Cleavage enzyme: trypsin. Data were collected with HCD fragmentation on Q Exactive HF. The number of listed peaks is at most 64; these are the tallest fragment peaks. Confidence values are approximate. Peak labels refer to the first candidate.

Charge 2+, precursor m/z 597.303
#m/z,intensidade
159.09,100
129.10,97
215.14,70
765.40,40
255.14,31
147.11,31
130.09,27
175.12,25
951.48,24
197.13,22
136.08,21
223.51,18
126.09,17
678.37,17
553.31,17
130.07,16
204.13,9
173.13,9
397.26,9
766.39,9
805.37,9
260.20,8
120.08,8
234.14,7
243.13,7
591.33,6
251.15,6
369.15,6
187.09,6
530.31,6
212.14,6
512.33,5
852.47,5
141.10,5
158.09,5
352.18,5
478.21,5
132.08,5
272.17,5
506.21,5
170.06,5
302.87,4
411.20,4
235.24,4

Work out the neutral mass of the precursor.
Take the m/z, subtract 1.00728, multiply what remains by 2, and you get 1192.591 Da.

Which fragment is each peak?
147.11 (y1) | 260.20 (y2) | 397.26 (y3) | 591.33 (y5) | 678.37 (y6) | 765.40 (y7) | 951.48 (y8) | 243.13 (b2) | 129.10 (y1-H2O) | 130.09 (y1-NH3) | 411.20 (b3-H2O) | 215.14 (a2) | 251.15 (internal-HL) | 369.15 (internal-SSGH) | 159.09 (Imm-W)

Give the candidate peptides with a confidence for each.
1. ELWSSGHHLK	0.99

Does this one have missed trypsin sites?
Zero missed sites.

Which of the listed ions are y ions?
y1, y2, y3, y5, y6, y7 and y8.

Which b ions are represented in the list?
b2.

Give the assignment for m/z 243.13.
m/z 243.13 is assigned as b2, that is, the first 2 residues (EL), charge 1+.